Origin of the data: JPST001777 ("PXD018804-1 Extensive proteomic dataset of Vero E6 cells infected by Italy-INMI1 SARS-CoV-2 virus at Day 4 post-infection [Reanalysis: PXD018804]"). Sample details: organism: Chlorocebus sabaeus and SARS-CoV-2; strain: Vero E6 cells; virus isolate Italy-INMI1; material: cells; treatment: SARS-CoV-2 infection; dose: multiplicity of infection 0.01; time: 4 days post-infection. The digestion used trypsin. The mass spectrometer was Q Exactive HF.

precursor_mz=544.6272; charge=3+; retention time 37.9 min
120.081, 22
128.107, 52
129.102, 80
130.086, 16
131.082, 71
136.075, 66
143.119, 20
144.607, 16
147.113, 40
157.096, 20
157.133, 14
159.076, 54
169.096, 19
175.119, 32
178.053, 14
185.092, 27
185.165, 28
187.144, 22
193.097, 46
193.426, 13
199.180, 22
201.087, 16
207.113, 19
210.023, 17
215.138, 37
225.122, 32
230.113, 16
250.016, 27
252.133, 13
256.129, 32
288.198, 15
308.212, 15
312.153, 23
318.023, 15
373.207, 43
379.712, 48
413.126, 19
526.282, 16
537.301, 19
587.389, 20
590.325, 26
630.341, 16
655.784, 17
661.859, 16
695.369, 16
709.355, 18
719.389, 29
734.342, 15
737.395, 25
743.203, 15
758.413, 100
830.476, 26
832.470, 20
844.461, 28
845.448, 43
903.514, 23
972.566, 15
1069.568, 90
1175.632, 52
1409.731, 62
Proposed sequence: SAAETVTKGGIMLPEK - firm, 99%
PTMs: none | Elemental formula: C70H122N18O24S
Fragment assignments: y1-H2O at 129.102, a2 at 131.082, b2 at 159.076, b9 at 845.448, y3 at 373.207, y1 at 147.113, y8 at 844.461, y14++ at 737.395, y10++ at 537.301, b13++ at 630.341, b3 at 230.113, y1-NH3 at 130.086, y9 at 972.566